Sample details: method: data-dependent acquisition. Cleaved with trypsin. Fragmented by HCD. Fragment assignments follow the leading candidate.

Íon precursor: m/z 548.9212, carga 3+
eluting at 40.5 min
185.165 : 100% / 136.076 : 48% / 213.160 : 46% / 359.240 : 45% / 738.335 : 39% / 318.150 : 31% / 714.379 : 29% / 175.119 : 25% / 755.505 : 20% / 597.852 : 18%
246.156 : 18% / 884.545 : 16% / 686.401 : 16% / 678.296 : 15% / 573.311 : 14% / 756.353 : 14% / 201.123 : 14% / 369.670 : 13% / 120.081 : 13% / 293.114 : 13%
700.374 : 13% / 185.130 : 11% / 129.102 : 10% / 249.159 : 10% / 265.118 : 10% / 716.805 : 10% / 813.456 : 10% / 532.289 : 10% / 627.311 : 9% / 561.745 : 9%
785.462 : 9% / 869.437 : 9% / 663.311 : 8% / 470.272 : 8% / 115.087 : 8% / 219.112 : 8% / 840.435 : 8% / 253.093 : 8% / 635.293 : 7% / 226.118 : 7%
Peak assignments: y1 (175.119), y2 (246.156), y3 (359.240), y6 (714.379), y7 (813.456), y12^2 (716.805), b2 (213.160), y4-H2O (470.272), y10-H2O^2 (561.745), a2 (185.165), internal-LA (185.130), internal-YE-CO (265.118), internal-YE (293.114), immonium Y (136.076)
Call: VLYEMDGVPEELAR, carrying an aluminium ion in place of three protons (+23.958 Da) at an undetermined site
Estimated confidence: 40%
Alternatives: other (confidence 60%)